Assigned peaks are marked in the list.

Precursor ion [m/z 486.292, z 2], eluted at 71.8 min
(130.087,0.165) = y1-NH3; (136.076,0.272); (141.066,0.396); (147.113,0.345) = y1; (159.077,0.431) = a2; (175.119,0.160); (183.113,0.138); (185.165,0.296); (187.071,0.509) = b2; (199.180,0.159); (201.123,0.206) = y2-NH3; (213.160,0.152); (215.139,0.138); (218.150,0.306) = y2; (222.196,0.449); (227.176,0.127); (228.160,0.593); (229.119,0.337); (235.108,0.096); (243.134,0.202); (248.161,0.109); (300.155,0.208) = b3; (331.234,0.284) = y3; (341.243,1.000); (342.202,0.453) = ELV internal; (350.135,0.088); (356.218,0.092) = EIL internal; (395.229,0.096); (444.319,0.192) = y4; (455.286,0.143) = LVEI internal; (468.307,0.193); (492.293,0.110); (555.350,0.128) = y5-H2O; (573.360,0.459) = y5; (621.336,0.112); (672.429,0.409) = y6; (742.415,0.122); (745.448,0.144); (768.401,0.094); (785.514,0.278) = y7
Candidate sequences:
1) GELVEILAK (0.99)
Modifications: none
Formula: C44H78N10O14
Theoretical neutral mass: 970.5699 Da
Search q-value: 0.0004
Probable co-eluting peptide: SDFEGIFR (2+, m/z 485.74): y1 = 175.119, b3 = 350.135, y4 = 492.293, y5 = 621.336, y6 = 768.401

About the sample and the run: Sample: Cajanus cajan. The sample: material: leaf. Cleaved with trypsin. Acquisition was done on Q Exactive HF.